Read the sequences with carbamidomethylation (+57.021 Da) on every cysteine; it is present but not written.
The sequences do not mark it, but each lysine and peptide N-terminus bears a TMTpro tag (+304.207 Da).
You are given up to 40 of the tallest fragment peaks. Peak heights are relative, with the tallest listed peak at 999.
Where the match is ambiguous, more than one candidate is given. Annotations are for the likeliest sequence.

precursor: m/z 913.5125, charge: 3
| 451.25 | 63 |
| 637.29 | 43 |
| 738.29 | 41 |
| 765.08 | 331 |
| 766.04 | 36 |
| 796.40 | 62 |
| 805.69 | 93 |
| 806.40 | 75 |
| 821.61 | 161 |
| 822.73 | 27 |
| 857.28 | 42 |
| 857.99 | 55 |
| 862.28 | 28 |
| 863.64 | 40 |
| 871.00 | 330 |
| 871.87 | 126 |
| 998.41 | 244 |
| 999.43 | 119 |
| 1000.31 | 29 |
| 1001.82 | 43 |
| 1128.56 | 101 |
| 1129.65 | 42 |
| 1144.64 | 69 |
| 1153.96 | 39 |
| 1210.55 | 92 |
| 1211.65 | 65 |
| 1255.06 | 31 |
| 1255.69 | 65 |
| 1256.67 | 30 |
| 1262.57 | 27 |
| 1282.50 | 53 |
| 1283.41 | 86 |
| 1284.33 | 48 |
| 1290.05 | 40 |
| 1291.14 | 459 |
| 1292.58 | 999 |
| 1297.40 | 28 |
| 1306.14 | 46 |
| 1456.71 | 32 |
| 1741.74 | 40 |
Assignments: 451.25: y(1) +K, 637.29: y(3) +GE, 738.29: y(4) +T, 998.41: y(6) +PY, 1210.55: y(8) +LV, 805.69: y(11)++ +RED, 863.64: y(12)++ +D, 1128.56: b(4), 765.08: b(7)++ +RED, 821.61: b(8)++ +L, 871.00: b(9)++ +V, 999.43: y(6) isotope, 1129.65: b(4) isotope, 1211.65: y(8) isotope
Candidates: {"EFKDREDLVPYTGEK": "near certain, 99%"}
Modified residues: only the fixed ones
Calculated mass: 2737.5108 Da
Precursor error: +1.8 ppm
Protein: Tropomodulin-1 (TMOD1, P28289)
Position in protein: 77-91
Organism: Homo sapiens
Neutral mass: 2737.516 Da
Residues the ladder does not order: E1-K3, R5-D7, P10-Y11, G13-E14

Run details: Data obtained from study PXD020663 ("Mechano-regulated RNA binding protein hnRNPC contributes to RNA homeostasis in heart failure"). Material from Homo sapiens was analysed. Digestion protease: trypsin. Acquisition: CID on Orbitrap Fusion Lumos. Fragment tolerance: 0.5 m/z.